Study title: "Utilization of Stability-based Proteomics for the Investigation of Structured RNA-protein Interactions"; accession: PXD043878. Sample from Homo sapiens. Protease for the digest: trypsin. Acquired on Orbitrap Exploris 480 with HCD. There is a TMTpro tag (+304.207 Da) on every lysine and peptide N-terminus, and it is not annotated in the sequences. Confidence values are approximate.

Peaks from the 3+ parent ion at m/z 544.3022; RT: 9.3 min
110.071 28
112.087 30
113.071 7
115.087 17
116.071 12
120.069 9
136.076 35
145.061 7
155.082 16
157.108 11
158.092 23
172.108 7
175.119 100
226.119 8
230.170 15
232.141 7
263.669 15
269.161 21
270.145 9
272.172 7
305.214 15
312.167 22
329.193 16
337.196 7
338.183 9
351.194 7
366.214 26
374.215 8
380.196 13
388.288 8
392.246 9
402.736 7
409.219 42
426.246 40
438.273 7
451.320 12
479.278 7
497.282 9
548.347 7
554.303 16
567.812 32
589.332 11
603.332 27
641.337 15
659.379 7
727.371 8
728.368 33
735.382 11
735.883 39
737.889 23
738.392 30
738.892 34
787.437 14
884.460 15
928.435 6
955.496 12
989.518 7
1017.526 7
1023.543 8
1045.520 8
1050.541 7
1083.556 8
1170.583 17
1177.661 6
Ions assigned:
* 175.119 = y1
* 232.141 = y2
* 329.193 = y3
* 426.246 = y4
* 497.282 = y5
* 554.303 = y6
* 641.337 = y7
* 728.368 = y8
* 884.460 = y10
* 955.496 = y11
* 1083.556 = y12
* 1170.583 = y13
* 548.347 = b2
* 402.736 = b5++
* 567.812 = b9++
* 603.332 = b10++
* 157.108 = y1-H2O
* 158.092 = y1-NH3
* 312.167 = y3-NH3
* 409.219 = y4-NH3
* 659.379 = b3-NH3
* 787.437 = b5-NH3
* 145.061 = int. SG
* 155.082 = int. PG
* 226.119 = int. GAP
* 112.087 = R-NH3 immonium
* 305.214 = tag ion
Leading candidate: RSQAGVSSGAPPGR
Reliability: 0.99
Calculated mass: 1629.8872 Da
Bond coverage: 13 of 13
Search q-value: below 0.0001
Organism: Homo sapiens